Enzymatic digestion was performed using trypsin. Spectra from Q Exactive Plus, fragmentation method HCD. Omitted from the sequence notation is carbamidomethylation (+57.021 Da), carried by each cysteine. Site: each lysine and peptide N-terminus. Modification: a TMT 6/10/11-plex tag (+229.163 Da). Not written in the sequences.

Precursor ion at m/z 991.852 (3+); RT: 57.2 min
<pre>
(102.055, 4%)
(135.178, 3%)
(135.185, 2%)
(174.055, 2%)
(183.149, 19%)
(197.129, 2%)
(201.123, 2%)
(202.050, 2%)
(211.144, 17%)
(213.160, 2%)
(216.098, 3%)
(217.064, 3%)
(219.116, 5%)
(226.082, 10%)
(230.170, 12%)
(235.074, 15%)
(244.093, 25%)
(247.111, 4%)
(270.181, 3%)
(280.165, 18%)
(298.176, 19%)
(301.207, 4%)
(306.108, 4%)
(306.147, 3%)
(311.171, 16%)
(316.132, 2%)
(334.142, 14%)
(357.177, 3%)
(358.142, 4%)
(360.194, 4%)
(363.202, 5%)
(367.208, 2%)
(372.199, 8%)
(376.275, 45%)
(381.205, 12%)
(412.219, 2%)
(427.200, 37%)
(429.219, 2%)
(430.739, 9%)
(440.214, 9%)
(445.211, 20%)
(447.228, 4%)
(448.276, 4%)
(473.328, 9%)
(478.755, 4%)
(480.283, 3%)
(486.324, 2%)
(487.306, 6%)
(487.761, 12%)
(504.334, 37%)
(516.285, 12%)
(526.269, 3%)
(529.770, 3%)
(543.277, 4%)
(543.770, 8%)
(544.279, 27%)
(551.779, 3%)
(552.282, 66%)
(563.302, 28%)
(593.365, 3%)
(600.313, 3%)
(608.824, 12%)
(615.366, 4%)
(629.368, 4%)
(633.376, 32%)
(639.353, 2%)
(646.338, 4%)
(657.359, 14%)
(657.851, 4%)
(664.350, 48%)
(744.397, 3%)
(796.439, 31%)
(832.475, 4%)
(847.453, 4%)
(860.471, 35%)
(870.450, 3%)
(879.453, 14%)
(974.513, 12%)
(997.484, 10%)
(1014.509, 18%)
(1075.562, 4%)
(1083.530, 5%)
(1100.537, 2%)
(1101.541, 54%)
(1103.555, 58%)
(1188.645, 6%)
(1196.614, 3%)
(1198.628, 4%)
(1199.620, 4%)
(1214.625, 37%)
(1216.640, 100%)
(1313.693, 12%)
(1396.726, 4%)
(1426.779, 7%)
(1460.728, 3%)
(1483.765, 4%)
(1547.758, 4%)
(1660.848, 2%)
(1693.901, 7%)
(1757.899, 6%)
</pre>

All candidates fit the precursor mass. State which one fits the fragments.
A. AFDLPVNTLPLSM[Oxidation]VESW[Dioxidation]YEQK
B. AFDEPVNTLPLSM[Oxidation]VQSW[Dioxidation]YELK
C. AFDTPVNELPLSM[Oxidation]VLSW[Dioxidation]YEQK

Which one? C, AFDTPVNELPLSM[Oxidation]VLSW[Dioxidation]YEQK.

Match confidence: highly likely
Marked peaks:
ion	m/z
b9+	1216.640
b8+	1103.555
y6+	1101.541
b4+	664.350
y1+	376.275
y7+	1214.625
y2+	504.334
b6+	860.471
y3+	633.376
y4+	796.439
b3+	563.302
int(PLSM[Oxidation]V)	544.279
int(NE)	244.093
int(PLSM[Oxidation])	445.211
int(LP-CO)	183.149
int(TPV)	298.176
y5+	1014.509
int(TPV-H2O)	280.165
int(LP)	211.144
int(PVN)	311.171
int(SM[Oxidation])	235.074
y12++	879.453
int(SM[Oxidation]V)	334.142
int(PLSM[Oxidation]VL)	657.359
cleaved tag	230.170
b10+	1313.693
b7+	974.513
y5-NH3+	997.484
int(NE-H2O)	226.082
int(PVNE)	440.214
b11+	1426.779
y12-CH4SO+	1693.901
y12+	1757.899
y2-NH3+	487.306
a9+	1188.645
int(M[Oxidation]V-CO)	219.116
y6-H2O+	1083.530
y10-CH4SO+	1483.765
b1+	301.207
a6+	832.475
b9-NH3+	1199.620
b4-H2O+	646.338
int(M[Oxidation]V)	247.111
int(LSM[Oxidation]V)	447.228
b2+	448.276
y3-H2O+	615.366
b9-H2O+	1198.628
y12-CH4SO++	847.453
y9-CH4SO+	1396.726
a8+	1075.562
int(SW[Dioxidation])	306.108
int(M[Oxidation]VL)	360.194
imm(E)	102.055
y10+	1547.758
int(NE-CO)	216.098
int(NEL)	357.177
y9+	1460.728
y12-H2O++	870.450
y7-H2O+	1196.614
int(SM[Oxidation]-H2O)	217.064
int(SM[Oxidation]V-H2O)	316.132
int(LS)	201.123
int(TPVN)	412.219
y2-H2O+	486.324
int(PV)	197.129
int(VL)	213.160
b13+	1660.848